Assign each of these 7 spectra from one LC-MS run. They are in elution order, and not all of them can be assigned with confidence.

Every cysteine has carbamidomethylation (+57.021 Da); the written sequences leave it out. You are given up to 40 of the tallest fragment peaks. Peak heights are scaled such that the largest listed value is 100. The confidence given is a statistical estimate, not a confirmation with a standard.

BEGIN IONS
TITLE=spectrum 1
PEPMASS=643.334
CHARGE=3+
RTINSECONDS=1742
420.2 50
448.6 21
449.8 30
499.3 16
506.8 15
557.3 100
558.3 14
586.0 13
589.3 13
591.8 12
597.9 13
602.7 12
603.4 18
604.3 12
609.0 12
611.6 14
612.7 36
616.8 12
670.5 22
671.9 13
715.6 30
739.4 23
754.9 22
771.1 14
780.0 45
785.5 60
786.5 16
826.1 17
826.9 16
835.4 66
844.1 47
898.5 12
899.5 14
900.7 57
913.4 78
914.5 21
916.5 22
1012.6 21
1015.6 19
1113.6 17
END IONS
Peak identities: 420.2 = y4, 449.8 = b8-18^2, 499.3 = b4, 506.8 = y9^2, 557.3 = y5, 558.3 = y5 M+1, 670.5 = y6, 671.9 = y12^2, 715.6 = y13^2, 754.9 = b13^2, 780.0 = y14^2, 785.5 = y7, 786.5 = y7 M+1, 844.1 = y15^2, 898.5 = b8-18, 900.7 = y16^2, 913.4 = y8, 914.5 = y8 M+1, 916.5 = b8, 1012.6 = y9, 1015.6 = b9, 1113.6 = y10
Possible peptides:
* KLQESTQTVQS(fo)LHGSTR, 0.90

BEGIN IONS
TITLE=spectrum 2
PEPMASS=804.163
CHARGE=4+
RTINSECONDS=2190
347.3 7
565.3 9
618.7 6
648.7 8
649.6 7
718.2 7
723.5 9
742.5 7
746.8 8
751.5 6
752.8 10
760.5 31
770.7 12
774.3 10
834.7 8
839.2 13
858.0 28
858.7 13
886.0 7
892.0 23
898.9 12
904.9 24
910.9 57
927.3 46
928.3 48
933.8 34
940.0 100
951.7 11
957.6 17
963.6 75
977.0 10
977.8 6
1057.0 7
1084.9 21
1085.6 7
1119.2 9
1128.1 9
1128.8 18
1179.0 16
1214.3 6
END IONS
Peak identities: 618.7 = y17^3, 648.7 = y12^2, 723.5 = y21^3, 752.8 = y22^3, 770.7 = y14^2, 774.3 = b19^2, 834.7 = y15^2, 839.2 = y25^3, 858.0 = y26^3, 898.9 = y16^2, 910.9 = y28^3, 927.3 = y17^2, 963.6 = y30^3, 977.0 = y18^2, 1084.9 = y21^2, 1119.2 = y22-18^2, 1179.0 = y23^2, 1214.3 = y24^2
Possible peptides:
* VGGLASGTGSATSGGTVGEQSRPGAQ(deam)EQLATKPR, 0.35
* VGGLASGTGSATSGGTVGEQSRPGAQEQ(deam)LATKPR, 0.35
* VGGLASGTGSATSGGTVGEQ(deam)SRPGAQEQLATKPR, 0.10
Same sequence; the site is what is uncertain.

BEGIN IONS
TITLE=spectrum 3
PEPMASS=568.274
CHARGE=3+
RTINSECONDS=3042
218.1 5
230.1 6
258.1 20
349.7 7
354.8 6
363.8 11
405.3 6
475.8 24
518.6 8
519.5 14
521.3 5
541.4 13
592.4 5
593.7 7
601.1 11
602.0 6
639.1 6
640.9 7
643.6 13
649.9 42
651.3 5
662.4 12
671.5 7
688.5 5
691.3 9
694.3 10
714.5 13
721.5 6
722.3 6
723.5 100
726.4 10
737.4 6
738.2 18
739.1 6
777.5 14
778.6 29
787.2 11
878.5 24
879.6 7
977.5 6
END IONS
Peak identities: no assignments
Possible peptides: unknown

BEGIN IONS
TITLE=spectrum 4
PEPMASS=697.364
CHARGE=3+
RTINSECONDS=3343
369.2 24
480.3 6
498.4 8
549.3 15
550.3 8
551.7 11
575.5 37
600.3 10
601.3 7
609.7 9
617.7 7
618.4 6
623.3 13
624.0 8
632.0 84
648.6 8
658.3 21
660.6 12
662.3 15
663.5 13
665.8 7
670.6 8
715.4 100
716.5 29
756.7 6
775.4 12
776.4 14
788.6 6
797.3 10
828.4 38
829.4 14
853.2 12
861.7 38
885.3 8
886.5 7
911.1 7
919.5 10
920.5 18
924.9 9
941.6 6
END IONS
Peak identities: 369.2 = y3, 498.4 = y4, 575.5 = b11^2, 632.0 = b12^2, 658.3 = y5, 715.4 = y6, 716.5 = y6 M+1, 828.4 = y7, 829.4 = y7 M+1, 861.7 = b16^2, 911.1 = y17^2, 941.6 = y8
Possible peptides:
* IRPLNS(-h2o)DGSLNLLGCEPPR, 0.30
* IRPLNSDGS(-h2o)LNLLGCEPPR, 0.30
* IRPLNSD(-h2o)GSLNLLGCEPPR, 0.25
Same sequence; the site is what is uncertain.

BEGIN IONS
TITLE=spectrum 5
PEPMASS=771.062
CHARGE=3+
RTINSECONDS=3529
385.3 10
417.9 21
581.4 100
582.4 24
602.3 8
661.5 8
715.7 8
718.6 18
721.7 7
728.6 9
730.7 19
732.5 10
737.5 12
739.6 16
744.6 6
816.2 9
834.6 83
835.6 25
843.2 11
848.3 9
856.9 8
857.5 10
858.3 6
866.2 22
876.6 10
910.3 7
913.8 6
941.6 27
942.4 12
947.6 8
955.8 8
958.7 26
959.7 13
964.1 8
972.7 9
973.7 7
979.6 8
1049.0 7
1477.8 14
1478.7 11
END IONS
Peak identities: 385.3 = y3, 417.9 = y8^2, 581.4 = y5, 582.4 = y5 M+1, 718.6 = y15^2, 730.7 = b14-18^2, 737.5 = y7, 739.6 = b14^2, 834.6 = y8, 835.6 = y8 M+1, 856.9 = b17-18^2, 866.2 = b17^2, 876.6 = b7, 964.1 = b19^2, 1049.0 = y20^2, 1477.8 = b14, 1478.7 = b14 M+1
Possible peptides:
* SKPYVS(fo)WPSSGGSEPGVPVPLR, 0.15
* S(fo)KPYVSWPSSGGSEPGVPVPLR, 0.10
* (fo)-SKPYVSWPSSGGSEPGVPVPLR, 0.10
Same sequence; the site is what is uncertain.

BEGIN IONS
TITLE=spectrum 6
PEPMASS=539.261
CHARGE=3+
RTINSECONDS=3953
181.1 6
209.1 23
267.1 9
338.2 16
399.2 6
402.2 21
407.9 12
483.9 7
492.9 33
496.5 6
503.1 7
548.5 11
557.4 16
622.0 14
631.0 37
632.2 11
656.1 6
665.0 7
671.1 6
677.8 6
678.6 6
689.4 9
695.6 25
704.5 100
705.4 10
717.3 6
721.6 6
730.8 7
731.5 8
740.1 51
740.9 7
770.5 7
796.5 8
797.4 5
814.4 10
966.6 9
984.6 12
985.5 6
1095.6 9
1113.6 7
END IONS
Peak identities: no assignments
Possible peptides: no confident match

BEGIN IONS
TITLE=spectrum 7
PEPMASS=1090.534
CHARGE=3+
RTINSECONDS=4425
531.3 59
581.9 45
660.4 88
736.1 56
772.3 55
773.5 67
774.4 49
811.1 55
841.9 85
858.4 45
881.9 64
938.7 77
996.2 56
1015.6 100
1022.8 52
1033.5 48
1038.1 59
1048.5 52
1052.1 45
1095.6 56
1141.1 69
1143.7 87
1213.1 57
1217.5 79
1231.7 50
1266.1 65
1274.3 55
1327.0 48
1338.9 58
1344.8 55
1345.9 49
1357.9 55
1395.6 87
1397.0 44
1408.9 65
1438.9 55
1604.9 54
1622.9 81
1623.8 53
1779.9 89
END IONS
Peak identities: 531.3 = y4, 660.4 = y5, 773.5 = y6, 881.9 = y15^2, 1015.6 = y8, 1095.6 = b9-17, 1143.7 = y20^2, 1344.8 = y11, 1345.9 = y11 M+1, 1395.6 = b12
Possible peptides:
* QLQELEDKQN(-nh3)ADISAMQDTINKLENELR, 0.15
* QLQELEDKQ(-nh3)NADISAMQDTINKLENELR, 0.10
Same sequence; the site is what is uncertain.

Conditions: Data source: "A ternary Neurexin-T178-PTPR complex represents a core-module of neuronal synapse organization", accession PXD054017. Species listed for the study: Mus musculus and Rattus norvegicus. The sample: material: brain membrane fraction; treatment: affinity purification with anti-XKR6; method: Orbitrap Elite, CID top10. The enzyme used for digestion was trypsin. Peptides were fragmented with CID. MS2 resolution: low (0.5 m/z tolerance).